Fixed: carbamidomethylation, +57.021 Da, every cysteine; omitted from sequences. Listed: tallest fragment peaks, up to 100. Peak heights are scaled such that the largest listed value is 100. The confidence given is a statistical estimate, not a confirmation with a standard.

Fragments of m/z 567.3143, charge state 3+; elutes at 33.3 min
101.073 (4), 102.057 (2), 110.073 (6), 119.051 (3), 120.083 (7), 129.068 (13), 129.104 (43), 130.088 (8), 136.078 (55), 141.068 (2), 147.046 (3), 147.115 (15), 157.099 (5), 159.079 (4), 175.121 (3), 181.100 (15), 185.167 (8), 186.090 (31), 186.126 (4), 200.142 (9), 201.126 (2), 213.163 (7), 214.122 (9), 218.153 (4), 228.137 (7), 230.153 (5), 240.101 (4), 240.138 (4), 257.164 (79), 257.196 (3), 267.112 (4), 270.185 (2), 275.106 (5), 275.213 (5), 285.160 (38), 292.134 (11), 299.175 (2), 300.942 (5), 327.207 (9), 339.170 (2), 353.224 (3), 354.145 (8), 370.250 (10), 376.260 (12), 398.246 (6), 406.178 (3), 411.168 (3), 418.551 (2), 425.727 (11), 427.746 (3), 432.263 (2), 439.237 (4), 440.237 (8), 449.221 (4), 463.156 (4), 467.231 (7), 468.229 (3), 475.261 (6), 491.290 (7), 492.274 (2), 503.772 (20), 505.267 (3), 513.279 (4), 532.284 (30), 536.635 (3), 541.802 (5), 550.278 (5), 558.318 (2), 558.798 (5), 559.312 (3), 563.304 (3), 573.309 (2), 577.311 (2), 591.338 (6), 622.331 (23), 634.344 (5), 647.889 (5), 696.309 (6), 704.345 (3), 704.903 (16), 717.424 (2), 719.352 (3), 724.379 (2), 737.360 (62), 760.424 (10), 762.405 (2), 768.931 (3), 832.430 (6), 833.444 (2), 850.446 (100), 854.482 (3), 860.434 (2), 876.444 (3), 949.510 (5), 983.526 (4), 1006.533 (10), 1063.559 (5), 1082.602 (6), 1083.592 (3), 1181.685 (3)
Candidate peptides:
* YQNLVVEHKEELAK | 0.99
PTMs: none
Calculated monoisotopic mass: 1698.8941 Da
Error: +15.9 ppm
Precursor neutral mass: 1698.921 Da
Matched peaks: Imm-Y at 136.078; y1-H2O at 129.104; y12^2+ at 704.903; y1 at 147.115; b2 at 292.134; y13-NH3^2+ at 760.424; y2-H2O at 200.142; y1-NH3 at 130.088; y9 at 1082.602; y10^2+ at 591.338; Imm-H at 110.073; b2-NH3 at 275.106; y9^2+ at 541.802; Imm-Q at 101.073; y8 at 983.526; y2 at 218.153; y7^2+ at 427.746; b3 at 406.178; y13^2+ at 768.931; y7 at 854.482; y2-NH3 at 201.126; y6 at 717.424; Imm-E at 102.057; y8^2+ at 492.274
Likely interfering peptide: EQNGAAMSLGR, 2+, precursor 567.28. Ions: y1 at 175.121; y4 at 432.263; y5 at 563.304; y6 at 634.344; y8 at 762.405; y9 at 876.444

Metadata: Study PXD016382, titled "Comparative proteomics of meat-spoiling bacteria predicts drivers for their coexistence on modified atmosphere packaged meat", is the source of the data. Sample conditions: material: bacterial cells; medium: meat simulation medium; time: exponential growth phase. Proteins were proteolysed with trypsin. The spectra come from Q Exactive HF-X, and fragmentation was by HCD.